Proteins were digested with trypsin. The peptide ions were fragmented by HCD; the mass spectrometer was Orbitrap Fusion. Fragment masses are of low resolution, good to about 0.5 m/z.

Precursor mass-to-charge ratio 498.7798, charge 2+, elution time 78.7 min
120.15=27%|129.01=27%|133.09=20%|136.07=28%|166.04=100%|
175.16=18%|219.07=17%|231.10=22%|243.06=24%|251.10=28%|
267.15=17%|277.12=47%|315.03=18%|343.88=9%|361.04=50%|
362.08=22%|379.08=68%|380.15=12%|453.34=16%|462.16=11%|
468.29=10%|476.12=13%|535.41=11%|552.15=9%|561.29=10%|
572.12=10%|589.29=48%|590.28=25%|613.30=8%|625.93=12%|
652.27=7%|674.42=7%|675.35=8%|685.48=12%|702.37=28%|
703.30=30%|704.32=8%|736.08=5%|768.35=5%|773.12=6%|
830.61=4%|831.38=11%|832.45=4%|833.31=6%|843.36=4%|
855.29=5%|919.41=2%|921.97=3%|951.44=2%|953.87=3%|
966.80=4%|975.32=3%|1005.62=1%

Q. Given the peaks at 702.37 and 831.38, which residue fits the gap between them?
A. The spacing comes out at 129.01. That corresponds to glutamate (E), residue mass 129.04.

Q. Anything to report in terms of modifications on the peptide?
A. None.

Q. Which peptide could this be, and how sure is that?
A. HLQPLLEF
Match probability: 99%

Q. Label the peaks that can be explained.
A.
166.04	y1
379.08	b3
361.04	b3-H2O
589.29	b5
251.10	b2
702.37	b6
120.15	immonium F
476.12	b4
380.15	b3 isotope
831.38	b7
561.29	a5
674.42	a6
832.45	b7 isotope